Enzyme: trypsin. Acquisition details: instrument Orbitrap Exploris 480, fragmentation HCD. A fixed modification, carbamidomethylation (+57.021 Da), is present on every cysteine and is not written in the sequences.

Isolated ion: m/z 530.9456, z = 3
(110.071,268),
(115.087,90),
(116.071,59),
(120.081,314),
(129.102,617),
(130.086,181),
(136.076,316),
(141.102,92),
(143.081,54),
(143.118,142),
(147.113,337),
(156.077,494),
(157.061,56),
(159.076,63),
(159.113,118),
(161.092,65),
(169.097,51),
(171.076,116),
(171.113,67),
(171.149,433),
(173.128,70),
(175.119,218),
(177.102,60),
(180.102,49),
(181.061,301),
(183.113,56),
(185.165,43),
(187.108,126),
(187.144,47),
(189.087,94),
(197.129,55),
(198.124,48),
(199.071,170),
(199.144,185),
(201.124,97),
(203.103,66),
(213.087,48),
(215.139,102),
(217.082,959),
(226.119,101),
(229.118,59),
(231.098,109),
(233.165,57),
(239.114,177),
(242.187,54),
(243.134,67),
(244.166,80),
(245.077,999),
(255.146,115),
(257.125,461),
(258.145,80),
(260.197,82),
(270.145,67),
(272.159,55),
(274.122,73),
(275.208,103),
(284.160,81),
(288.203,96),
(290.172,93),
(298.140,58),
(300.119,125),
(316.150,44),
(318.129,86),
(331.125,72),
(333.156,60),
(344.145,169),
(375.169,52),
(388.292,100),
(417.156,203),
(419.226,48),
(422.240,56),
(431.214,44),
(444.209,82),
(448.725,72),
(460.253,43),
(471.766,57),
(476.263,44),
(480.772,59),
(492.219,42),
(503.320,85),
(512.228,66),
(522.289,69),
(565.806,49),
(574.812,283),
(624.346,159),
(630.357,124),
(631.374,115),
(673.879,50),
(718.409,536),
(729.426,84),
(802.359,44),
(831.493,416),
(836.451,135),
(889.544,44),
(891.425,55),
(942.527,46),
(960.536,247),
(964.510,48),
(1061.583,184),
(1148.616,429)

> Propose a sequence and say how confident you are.
#1 DEVVSTELSQDLKK | 0.99

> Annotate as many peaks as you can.
ion	m/z
y1-H2O	129.102
y1-NH3	130.086
y1	147.113
a2	217.082
b2	245.077
y2	275.208
int(STE-H2O)	300.119
a3	316.150
int(STE)	318.129
int(SQD)	331.125
b3	344.145
y3	388.292
int(STEL)	431.214
int(LSQD)	444.209
y8-H2O++	471.766
y8++	480.772
y4	503.320
y9-H2O++	522.289
y10-H2O++	565.806
y10++	574.812
y11++	624.346
y5	631.374
y12++	673.879
y6	718.409
y7	831.493
y8-H2O	942.527
y8	960.536
y9	1061.583
y10	1148.616
Probably mixed in: GFQVVAGEVR (2+, m/z 531.29): y1 175.119, b3 333.156, y4 460.253, y6 630.357, y7 729.426